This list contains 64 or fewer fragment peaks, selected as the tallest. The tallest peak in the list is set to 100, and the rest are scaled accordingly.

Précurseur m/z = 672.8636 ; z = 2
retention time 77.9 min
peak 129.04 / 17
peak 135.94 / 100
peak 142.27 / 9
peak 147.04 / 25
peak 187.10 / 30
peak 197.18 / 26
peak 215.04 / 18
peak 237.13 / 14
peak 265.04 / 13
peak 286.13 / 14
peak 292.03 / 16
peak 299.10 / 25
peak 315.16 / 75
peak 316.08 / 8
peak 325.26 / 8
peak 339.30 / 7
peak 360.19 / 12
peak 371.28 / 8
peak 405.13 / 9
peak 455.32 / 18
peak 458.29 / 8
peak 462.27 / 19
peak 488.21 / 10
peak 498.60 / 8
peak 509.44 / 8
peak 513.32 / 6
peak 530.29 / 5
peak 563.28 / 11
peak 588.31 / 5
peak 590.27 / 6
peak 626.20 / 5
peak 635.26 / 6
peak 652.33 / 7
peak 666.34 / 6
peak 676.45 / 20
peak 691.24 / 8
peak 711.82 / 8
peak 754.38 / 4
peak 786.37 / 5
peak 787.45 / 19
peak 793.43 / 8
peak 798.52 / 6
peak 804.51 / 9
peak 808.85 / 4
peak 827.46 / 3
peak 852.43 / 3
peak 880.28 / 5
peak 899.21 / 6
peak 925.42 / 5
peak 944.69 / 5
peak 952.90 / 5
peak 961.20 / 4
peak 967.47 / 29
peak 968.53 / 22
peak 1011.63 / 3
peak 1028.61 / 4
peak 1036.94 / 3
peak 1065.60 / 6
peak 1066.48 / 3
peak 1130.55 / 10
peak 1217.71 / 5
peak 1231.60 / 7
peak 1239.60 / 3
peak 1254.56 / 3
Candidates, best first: {"ITYYQLTFPAK": "99%"}
Precursor error: +0.1 ppm
Intensity explained: 60%
Backbone bonds with an ion: 9 of 10
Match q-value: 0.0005
Order taken from the database: P9-A10
Explained peaks: {"y1": 147.04, "y3": 315.16, "y4": 462.27, "y5": 563.28, "y6": 676.45, "y7": 804.51, "y8": 967.47, "y9": 1130.55, "y10": 1231.60, "b2": 215.04, "y1-H2O": 129.04, "y7-H2O": 786.37, "y7-NH3": 787.45, "b2-H2O": 197.18, "b3-H2O": 360.19, "b5-NH3": 652.33, "a2": 187.10, "a4": 513.32, "a6": 754.38, "imm. Y": 135.94, "y8 13C": 968.53}

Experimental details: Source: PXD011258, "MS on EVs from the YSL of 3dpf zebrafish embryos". Sample from Danio rerio. The digesting enzyme was trypsin. Peptides were fragmented with HCD and the spectra were recorded on LTQ Orbitrap. Fragment tolerance: 0.5 m/z.